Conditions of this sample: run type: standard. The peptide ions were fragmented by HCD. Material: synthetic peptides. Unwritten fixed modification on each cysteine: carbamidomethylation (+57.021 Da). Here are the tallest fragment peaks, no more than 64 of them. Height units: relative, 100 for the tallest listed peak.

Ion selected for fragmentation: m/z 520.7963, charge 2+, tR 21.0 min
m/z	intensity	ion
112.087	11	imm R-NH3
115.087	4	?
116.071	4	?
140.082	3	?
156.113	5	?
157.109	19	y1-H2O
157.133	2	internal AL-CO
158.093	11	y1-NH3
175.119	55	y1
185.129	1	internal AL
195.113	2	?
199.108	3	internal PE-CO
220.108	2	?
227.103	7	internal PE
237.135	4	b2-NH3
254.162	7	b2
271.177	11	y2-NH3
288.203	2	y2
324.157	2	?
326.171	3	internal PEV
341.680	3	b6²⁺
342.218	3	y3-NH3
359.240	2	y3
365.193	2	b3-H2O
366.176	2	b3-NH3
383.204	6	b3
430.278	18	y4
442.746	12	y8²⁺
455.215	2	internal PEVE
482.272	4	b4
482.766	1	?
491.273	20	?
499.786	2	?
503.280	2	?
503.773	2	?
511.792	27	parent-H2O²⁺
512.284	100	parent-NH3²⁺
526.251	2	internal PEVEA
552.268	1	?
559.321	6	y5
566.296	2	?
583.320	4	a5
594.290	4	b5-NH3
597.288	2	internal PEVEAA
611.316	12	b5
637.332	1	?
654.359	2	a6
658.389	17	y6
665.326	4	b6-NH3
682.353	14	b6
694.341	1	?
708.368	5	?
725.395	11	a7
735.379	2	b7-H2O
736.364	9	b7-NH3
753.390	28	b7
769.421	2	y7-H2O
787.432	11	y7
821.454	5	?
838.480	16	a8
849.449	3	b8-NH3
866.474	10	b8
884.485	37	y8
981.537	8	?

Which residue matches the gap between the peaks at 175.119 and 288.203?
Subtraction gives 113.084, which matches the residue mass of leucine or isoleucine (L/I) (113.084).

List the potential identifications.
{"RPEVEAALR": 0.99}